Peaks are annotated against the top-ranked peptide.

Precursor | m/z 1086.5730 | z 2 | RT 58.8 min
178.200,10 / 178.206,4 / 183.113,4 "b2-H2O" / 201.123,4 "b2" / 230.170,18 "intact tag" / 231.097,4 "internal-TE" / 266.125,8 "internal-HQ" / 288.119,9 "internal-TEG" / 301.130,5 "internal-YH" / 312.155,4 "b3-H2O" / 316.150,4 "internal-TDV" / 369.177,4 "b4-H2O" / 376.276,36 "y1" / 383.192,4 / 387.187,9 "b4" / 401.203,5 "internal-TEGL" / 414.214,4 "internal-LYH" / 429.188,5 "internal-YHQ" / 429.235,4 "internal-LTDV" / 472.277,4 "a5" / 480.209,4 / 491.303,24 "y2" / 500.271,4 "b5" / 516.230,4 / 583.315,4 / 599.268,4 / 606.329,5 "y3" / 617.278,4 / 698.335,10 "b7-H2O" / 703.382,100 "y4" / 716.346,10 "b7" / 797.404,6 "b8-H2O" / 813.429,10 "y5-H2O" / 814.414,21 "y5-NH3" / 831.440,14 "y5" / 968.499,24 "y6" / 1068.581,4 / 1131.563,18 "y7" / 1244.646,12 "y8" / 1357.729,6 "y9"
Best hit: VTEGLTDVILYHQPDDK(tmt) [0.99]
Modifications: a TMT 6/10/11-plex tag on K17 | Theoretical neutral mass: 2171.1313 Da | Precursor mass error: +0.1 ppm | Explained intensity: 90% | Bond coverage: 13 of 16 | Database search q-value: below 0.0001 | Protein match: Heterogeneous nuclear ribonucleoprotein Q (Syncrip, Q7TMK9) | Location: 266-282 | Protein's organism: Mus musculus | Observed mass: 2171.131 Da | Order not fixed by the main ion series: V1-T2, E3-G4, T6-D7

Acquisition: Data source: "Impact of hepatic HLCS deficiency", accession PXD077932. The sample comes from Mus musculus. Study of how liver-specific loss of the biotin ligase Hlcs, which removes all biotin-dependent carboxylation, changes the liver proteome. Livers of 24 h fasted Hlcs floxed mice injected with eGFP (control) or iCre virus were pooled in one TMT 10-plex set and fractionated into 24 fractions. Experimental condition: run type: fraction series; material: liver; genotype: Hlcs floxed; time: 24 h fasted; tmt mix: eGFP-injected control and iCre-injected Hlcs liver knockout; fraction: 17. Digest: trypsin. Setup: Orbitrap Fusion Lumos, HCD.